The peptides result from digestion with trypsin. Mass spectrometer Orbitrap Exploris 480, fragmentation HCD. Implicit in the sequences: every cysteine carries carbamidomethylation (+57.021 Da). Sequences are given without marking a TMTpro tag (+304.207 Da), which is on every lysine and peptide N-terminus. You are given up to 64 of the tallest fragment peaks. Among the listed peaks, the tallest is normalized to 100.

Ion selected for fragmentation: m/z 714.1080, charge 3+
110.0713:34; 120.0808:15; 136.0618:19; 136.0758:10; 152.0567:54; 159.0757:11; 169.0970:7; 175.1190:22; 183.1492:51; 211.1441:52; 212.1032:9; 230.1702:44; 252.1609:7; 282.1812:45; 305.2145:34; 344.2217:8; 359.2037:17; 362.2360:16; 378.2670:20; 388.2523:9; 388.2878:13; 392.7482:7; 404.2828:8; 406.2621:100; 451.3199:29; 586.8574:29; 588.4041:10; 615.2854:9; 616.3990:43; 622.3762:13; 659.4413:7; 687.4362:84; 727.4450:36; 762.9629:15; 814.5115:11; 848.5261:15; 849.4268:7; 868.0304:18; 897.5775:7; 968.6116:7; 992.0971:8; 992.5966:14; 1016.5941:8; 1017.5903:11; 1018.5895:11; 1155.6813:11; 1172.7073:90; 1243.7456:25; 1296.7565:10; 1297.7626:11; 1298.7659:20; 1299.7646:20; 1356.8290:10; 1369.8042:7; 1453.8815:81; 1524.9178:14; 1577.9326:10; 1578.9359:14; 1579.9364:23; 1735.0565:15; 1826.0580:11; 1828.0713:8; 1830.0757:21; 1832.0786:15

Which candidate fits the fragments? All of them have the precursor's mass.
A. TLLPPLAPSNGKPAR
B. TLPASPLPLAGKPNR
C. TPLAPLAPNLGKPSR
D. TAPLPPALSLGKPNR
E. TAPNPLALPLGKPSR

It is C, TPLAPLAPNLGKPSR. Tally of matched b and y ions: 5 for A, 10 for B, 19 for C, 8 for D and 6 for E.

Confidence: 0.99
Peak assignments: 406.2621: b(1), 1172.7073: y(8), 687.4362: b(4), 1453.8815: y(11), 211.1441: internal-PL, 183.1492: internal-PL-CO, 282.1812: internal-PLA, 616.3990: b(3), 727.4450: y(11)++, 305.2145: whole tag, 586.8574: y(8)++, 1243.7456: y(9), 175.1190: y(1), 378.2670: a(1), 868.0304: y(14)++, 359.2037: y(3), 762.9629: y(12)++, 1735.0565: y(14), 848.5261: y(5), 1524.9178: y(12), 622.3762: y(9)++, 1155.6813: y(8)-NH3, 814.5115: internal-PNLGK, 1356.8290: y(10), 588.4041: a(3), 212.1032: internal-PN, 169.0970: internal-AP, 968.6116: b(7), 659.4413: a(4), 897.5775: b(6)